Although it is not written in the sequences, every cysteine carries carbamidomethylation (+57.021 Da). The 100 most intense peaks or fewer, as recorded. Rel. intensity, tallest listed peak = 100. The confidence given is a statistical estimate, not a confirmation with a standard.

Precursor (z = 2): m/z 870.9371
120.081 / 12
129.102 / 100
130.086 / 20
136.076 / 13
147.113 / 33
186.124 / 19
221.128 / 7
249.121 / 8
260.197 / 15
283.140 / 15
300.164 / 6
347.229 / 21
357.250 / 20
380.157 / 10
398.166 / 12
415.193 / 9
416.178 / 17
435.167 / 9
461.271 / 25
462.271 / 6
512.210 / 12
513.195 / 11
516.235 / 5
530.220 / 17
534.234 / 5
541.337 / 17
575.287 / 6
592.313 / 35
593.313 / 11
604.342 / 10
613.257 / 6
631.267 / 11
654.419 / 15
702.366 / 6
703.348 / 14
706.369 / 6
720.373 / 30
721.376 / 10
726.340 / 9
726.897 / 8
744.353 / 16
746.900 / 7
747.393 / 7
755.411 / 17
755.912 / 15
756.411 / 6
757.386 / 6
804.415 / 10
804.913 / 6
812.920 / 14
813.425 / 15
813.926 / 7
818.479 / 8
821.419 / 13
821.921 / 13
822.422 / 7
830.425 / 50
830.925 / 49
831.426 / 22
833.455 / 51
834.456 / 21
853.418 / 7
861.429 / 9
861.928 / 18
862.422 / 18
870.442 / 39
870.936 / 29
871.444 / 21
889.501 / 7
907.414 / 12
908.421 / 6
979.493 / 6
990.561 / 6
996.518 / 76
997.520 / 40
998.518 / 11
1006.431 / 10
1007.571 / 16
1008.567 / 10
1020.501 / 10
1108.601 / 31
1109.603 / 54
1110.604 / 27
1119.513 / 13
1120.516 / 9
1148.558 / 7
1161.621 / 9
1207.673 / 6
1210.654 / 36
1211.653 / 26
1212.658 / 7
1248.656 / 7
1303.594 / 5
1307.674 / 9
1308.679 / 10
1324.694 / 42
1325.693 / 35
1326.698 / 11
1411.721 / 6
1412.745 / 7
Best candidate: DN(deam)GKNTLYLQMNSLK picked at isotope +1
Estimated probability: 0.90
Mods: deamidation on N2
Chemical formula: C74H122N20O26S
Monoisotopic mass: 1738.8560 Da
Matched intensity: 72%
Bond coverage: 14 of 14
Observed mass: 1739.860 Da (M+1 peak)
Order not fixed by the main ion series: none
Peak annotations: y1-H2O+ = 129.102; y1-NH3+ = 130.086; imm. Y = 136.076; y1+ = 147.113; internal-GK = 186.124; y2+ = 260.197; y3+ = 347.229; b4-H2O+ = 398.166; internal-N(deam)GKN = 415.193; b4+ = 416.178; y4+ = 461.271; y4+ iso1 = 462.271; b5-H2O+ = 512.210; b5-NH3+ = 513.195; b5+ = 530.220; y5-NH3+ = 575.287; y5+ = 592.313; y5+ iso1 = 593.313; b6-H2O+ = 613.257; b6+ = 631.267; y6-H2O+ = 702.366; y6-NH3+ = 703.348; y6+ = 720.373; y6+ iso1 = 721.376; b7-H2O+ = 726.340; y12++ = 726.897; b7+ = 744.353; y13-NH3++ = 746.900; y13++ = 755.411; y13++ iso1 = 755.912; y13++ iso2 = 756.411; y14-NH3++ = 804.415; y14-NH3++ iso1 = 804.913; y14++ = 812.920; y14++ iso1 = 813.425; y14++ iso2 = 813.926; y7+ = 833.455; y7+ iso1 = 834.456; prec-H2O++ = 861.429; prec-NH3++ = 861.928; prec-NH3++ iso1 = 862.422; prec++ = 870.442; prec++ iso1 = 870.936; prec++ iso2 = 871.444; b8+ = 907.414; b8+ iso1 = 908.421; y8-NH3+ = 979.493; y8+ = 996.518; y8+ iso1 = 997.520; y8+ iso2 = 998.518; b9+ = 1020.501; y9+ = 1109.603; y9+ iso1 = 1110.604; b10+ = 1148.558; y10+ = 1210.654; y10+ iso1 = 1211.653; y10+ iso2 = 1212.658; y11-NH3+ = 1307.674; y11-NH3+ iso1 = 1308.679; y11+ = 1324.694; y11+ iso1 = 1325.693; y11+ iso2 = 1326.698

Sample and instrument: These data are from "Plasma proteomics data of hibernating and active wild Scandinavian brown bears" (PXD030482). In terms of species, the sample is from Ursus arctos arctos. EDTA plasma denatured with deoxycholate, reduced, alkylated, 50K MWCO filtration, permeate trypsin digested, StageTip desalted; nanoLC (C18, 60 min gradient) Q Exactive HF, data-dependent top-20 HCD, positive mode. Experimental condition: material: blood plasma (EDTA); extract: 50K MWCO filter permeate. The sample was digested using trypsin. Acquired on Q Exactive HF with HCD.